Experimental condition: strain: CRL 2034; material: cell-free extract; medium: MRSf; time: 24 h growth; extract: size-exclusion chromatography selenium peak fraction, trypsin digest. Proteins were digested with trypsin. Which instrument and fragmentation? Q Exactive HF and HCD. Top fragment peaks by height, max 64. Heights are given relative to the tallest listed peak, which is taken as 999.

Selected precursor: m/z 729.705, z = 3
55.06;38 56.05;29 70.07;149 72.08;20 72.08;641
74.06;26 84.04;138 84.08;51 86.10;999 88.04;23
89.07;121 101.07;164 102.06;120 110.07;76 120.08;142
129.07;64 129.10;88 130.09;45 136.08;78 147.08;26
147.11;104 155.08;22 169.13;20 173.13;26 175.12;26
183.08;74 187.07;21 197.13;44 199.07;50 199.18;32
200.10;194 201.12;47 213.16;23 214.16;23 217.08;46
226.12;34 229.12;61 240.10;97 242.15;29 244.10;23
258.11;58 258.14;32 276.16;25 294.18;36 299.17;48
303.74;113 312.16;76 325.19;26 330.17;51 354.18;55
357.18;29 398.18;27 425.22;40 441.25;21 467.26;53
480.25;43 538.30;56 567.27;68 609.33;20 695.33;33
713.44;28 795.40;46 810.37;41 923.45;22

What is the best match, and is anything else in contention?
APQQIAADLVEQIDQSGFEK [highly likely, 95%]; or AQPQIAADLVEQIDQSGFEK [less likely, 5%]
These differ by one swap of neighbours.

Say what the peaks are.
Imm-P at 70.07, Imm-V at 72.08, y1^2 at 74.06, Imm-E-H2O at 84.04, Imm-K-NH3 at 84.08, Imm-L/I at 86.10, Imm-D at 88.04, Imm-Q at 101.07, Imm-E at 102.06, Imm-F at 120.08, y1-H2O at 129.10, y1-NH3 at 130.09, y1 at 147.11, AD internal at 187.07, DL-CO internal at 201.12, LV internal at 213.16, QI-CO internal at 214.16, PQ internal at 226.12, DL internal at 229.12, EQ-H2O internal at 240.10, QI internal at 242.15, EQ internal at 258.11, y2-H2O at 258.14, y2 at 276.16, PQQ internal at 354.18, VEQ internal at 357.18, b4 at 425.22, PQQI internal at 467.26, y4 at 480.25, b5 at 538.30, y5 at 567.27, b6 at 609.33, y6 at 695.33, b8 at 795.40, y7 at 810.37, y8 at 923.45

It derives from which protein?
Arginine--tRNA ligase (argS, A0ABM9MSD0), residues 52 to 71.

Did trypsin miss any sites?
No missed sites.

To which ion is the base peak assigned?
That's Imm-L/I at m/z 86.10, in other words the immonium ion of leucine or isoleucine.